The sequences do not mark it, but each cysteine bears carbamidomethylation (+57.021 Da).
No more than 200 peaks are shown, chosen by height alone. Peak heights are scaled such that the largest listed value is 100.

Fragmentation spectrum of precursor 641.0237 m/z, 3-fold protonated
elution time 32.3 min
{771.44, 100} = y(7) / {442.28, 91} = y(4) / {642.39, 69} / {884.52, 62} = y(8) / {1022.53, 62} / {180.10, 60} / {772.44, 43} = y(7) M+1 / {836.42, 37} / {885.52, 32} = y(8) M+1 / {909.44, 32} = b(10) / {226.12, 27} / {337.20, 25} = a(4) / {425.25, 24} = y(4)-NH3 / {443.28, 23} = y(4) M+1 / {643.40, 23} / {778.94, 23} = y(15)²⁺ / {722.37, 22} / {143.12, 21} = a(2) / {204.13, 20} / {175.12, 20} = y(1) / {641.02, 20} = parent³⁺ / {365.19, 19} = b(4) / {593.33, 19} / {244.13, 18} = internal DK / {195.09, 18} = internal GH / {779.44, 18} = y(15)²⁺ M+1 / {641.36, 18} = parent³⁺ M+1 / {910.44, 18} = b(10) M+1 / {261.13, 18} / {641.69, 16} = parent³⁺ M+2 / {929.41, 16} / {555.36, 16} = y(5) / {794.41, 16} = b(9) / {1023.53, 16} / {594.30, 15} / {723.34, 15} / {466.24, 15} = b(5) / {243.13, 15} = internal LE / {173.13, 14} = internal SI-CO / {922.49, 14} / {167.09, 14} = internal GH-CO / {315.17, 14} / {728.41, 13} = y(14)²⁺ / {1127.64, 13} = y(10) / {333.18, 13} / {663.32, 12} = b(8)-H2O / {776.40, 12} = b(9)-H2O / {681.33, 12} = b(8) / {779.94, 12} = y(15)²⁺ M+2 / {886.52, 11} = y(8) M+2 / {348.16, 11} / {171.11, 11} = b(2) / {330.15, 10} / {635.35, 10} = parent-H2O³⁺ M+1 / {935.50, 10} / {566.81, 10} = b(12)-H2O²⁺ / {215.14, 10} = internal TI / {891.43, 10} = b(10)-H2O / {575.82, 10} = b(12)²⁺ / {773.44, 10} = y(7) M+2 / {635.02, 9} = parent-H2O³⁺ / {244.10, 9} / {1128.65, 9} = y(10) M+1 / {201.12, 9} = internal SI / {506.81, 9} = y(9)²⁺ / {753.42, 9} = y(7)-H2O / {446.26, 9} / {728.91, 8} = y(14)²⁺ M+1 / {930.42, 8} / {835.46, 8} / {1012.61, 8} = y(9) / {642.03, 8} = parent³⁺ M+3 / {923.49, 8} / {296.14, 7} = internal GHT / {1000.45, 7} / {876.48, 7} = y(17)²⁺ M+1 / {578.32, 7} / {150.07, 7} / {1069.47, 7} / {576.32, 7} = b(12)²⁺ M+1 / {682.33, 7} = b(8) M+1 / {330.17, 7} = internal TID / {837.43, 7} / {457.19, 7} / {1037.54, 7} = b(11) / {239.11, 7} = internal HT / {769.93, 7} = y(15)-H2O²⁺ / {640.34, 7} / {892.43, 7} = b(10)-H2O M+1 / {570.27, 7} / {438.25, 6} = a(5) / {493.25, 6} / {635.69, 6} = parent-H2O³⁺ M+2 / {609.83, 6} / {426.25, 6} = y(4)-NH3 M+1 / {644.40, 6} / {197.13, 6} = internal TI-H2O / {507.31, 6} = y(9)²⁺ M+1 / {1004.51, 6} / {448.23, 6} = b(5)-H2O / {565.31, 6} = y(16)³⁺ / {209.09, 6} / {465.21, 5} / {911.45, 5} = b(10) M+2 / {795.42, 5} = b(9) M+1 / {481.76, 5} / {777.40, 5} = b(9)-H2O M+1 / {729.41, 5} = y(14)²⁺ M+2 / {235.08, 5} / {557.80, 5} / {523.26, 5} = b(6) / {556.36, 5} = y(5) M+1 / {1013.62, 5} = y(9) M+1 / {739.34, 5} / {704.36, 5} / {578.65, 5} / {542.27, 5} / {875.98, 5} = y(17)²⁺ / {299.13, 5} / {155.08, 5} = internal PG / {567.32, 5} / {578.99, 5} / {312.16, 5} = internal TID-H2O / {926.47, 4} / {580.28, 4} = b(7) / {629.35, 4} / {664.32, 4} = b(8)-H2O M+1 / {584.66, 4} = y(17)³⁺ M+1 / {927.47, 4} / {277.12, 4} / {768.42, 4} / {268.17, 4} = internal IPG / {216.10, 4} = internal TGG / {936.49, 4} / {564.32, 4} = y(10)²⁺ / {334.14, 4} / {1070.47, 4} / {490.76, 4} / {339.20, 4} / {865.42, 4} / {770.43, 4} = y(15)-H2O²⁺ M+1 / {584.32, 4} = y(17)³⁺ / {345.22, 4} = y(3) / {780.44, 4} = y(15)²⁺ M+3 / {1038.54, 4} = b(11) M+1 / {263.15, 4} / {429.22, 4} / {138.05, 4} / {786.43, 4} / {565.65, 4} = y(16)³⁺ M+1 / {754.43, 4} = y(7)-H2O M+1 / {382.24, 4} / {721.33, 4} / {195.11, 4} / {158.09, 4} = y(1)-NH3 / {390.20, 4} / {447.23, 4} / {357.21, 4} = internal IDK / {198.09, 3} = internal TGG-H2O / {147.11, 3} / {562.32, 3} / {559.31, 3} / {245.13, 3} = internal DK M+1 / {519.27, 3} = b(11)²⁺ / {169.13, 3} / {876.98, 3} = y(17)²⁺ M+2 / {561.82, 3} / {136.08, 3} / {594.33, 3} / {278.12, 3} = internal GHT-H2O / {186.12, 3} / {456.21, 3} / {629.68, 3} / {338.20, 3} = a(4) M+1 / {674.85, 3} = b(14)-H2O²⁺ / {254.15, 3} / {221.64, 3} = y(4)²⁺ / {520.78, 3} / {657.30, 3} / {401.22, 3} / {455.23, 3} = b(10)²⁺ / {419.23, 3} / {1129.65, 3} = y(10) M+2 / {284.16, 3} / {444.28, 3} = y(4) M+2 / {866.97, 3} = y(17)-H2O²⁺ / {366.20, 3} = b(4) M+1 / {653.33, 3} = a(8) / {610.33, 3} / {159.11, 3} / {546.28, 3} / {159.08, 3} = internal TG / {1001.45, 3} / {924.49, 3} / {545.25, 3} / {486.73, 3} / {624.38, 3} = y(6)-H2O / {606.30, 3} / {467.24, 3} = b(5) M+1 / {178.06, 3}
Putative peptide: GLGHTGGTIDKLESIPGLR
Probability correct: 0.99
Calculated monoisotopic mass: 1920.0429 Da | Mass error: +3.3 ppm | Backbone bonds with an ion: 15 of 18 | Observed mass: 1920.049 Da | Order not fixed by the main ion series: G1-L2, E13-S14, G17-L18

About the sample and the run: The proteins had been digested by trypsin. The peptide ions were fragmented by HCD; the mass spectrometer was Q Exactive.